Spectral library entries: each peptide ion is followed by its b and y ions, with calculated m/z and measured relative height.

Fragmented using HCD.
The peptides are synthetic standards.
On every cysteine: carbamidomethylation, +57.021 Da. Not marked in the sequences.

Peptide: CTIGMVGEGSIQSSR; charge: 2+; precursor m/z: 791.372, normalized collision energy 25
262.086 / 7 b2
375.170 / 21 b3
432.191 / 10 b4
563.232 / 9 b5
660.832 / 9 y13 2+
662.300 / 19 b6
863.422 / 9 y8
920.443 / 100 y9
1019.512 / 49 y10
1150.552 / 8 y11
1207.574 / 61 y12
1320.658 / 8 y13

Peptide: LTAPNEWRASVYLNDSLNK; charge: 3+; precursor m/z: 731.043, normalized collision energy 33
147.113 / 20 y1
215.139 / 36 b2
261.156 / 64 y2
374.240 / 13 y3
461.272 / 41 y4
483.748 / 4 y8 2+
576.299 / 19 y5
690.342 / 37 y6
783.407 / 16 y13 2+
803.426 / 22 y7
847.928 / 12 y14 2+
904.950 / 29 y15 2+
953.476 / 100 y16 2+
966.489 / 22 y8
988.995 / 51 y17 2+
1039.519 / 33 y18 2+
1039.532 / 33 b9

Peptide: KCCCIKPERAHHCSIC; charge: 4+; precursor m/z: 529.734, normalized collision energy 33
179.048 / 100 y1
289.133 / 2 b2
292.133 / 5 y2
425.690 / 2 b6 2+
449.164 / 1 b3
474.217 / 5 b7 2+
480.893 / 3 b11 3+
526.580 / 13 b12 3+
579.923 / 14 b13 3+
608.934 / 23 b14 3+
609.934 / 6 y14 3+
633.777 / 8 y10 2+
646.629 / 5 b15 3+
663.277 / 3 y15 3+
697.824 / 1 y11 2+
720.836 / 10 b11 2+
722.278 / 4 b5
789.366 / 7 b12 2+
850.373 / 2 b6
912.897 / 2 b14 2+

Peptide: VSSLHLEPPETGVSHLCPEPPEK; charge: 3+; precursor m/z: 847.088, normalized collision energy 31
147.113 / 11 y1
187.108 / 4 b2
274.140 / 3 b3
373.208 / 15 y3
470.261 / 100 y4
524.283 / 29 b5
553.769 / 10 y9 2+
597.285 / 5 y10 2+
637.367 / 18 b6
675.330 / 3 y12 2+
696.356 / 22 y6
725.853 / 5 y13 2+
766.409 / 50 b7
785.897 / 6 b15 2+
838.901 / 9 y15 2+
856.387 / 22 y7
863.462 / 4 b8
887.427 / 65 y16 2+
922.454 / 8 b17 2+
969.471 / 12 y8
1008.491 / 6 y18 2+
1035.502 / 9 b19 2+
1089.557 / 4 b10
1106.530 / 7 y9
1193.562 / 9 y10
1247.627 / 3 b12
1346.695 / 4 b13

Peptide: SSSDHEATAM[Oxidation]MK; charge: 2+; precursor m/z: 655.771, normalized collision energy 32
147.113 / 100 y1
175.071 / 38 b2
278.153 / 47 y2
377.130 / 17 b4
425.189 / 22 y3
467.710 / 42 y8 2+
514.189 / 50 b5
525.223 / 25 y9 2+
568.739 / 28 y10 2+
597.273 / 15 y5
643.232 / 64 b6
668.311 / 48 y6
714.269 / 46 b7
797.353 / 49 y7
815.317 / 30 b8
886.354 / 78 b9
934.412 / 18 y8
1033.389 / 25 b10
1164.430 / 21 b11

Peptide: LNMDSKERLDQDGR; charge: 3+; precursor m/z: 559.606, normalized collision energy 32
175.119 / 3 y1
228.134 / 32 b2
232.140 / 49 y2
347.167 / 1 y3
359.175 / 1 b3
430.223 / 5 y7 2+
474.202 / 1 b4
475.226 / 16 y4
487.740 / 1 b8 2+
494.744 / 6 y8 2+
544.282 / 1 b9 2+
558.791 / 6 y9 2+
590.253 / 3 y5
601.795 / 2 b10 2+
602.307 / 50 y10 2+
659.821 / 59 y11 2+
665.825 / 1 b11 2+
703.337 / 3 y6
723.338 / 5 b12 2+
725.341 / 100 y12 2+
782.363 / 75 y13 2+

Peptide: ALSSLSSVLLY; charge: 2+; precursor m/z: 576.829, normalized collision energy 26
182.081 / 100 y1
185.128 / 19 b2
272.160 / 5 b3
295.165 / 44 y2
359.193 / 5 b4
408.249 / 5 y3
472.277 / 6 b5
559.309 / 5 b6
745.409 / 24 b8
858.493 / 36 b9
971.577 / 12 b10

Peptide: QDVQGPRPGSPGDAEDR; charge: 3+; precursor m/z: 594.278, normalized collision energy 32
175.119 / 23 y1
244.093 / 14 b2
290.146 / 12 y2
343.161 / 12 b3
380.167 / 21 y7 2+
490.226 / 20 y4
500.720 / 3 y10 2+
578.771 / 5 y11 2+
605.253 / 6 y5
627.297 / 22 y12 2+
655.808 / 100 y13 2+
662.274 / 14 y6
719.837 / 47 y14 2+
759.327 / 16 y7
769.371 / 42 y15 2+
803.858 / 8 b16 2+
826.885 / 19 y16 2+
1000.433 / 8 y10